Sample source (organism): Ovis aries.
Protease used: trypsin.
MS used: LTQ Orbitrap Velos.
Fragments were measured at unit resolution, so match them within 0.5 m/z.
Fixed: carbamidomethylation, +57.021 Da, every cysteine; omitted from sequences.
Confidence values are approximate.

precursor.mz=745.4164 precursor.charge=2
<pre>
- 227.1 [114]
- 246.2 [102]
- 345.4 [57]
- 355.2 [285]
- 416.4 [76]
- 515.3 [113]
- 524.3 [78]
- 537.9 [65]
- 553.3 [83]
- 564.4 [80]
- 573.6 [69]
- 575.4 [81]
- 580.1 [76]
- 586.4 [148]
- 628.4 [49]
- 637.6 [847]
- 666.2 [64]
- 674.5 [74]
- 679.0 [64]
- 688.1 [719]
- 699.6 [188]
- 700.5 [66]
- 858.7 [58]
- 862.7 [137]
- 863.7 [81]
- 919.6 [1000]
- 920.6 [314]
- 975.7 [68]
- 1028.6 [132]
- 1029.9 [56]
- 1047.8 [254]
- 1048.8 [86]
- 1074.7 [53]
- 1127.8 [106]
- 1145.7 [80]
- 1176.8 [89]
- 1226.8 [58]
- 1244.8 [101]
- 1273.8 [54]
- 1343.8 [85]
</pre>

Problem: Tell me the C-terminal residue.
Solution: The residue is lysine (K).

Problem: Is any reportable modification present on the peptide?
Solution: No, there is none to report.

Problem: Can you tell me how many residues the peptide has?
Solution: It has 14 residues.

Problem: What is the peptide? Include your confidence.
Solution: DTPEKGYLAVAVVK
Reliability: 99%

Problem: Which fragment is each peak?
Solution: 919.6: y9, 637.6: y12 2+, 688.1: y13 2+, 920.6: y9 isotope, 1047.8: y10, 699.6: y7, 586.4: y6, 862.7: y8, 515.3: y5, 1127.8: b11-H2O, 246.2: y2, 1244.8: b12, 1176.8: y11, 1048.8: y10 isotope, 1343.8: b13, 553.3: b5-H2O, 863.7: y8 isotope, 1145.7: b11, 524.3: y10 2+, 416.4: y4, 580.1: y11-H2O 2+, 573.6: b11 2+, 975.7: b9, 700.5: y7 isotope, 537.9: b10 2+, 679.0: y13-H2O 2+, 1226.8: b12-H2O, 345.4: y3, 1273.8: y12, 1074.7: b10, 628.4: b6

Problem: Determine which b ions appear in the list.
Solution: b6, b9, b10, b11, b12 and b13.

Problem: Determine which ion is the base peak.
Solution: The peak at m/z 919.6 comes from y9, that is, the last 9 residues (GYLAVAVVK), charge 1+.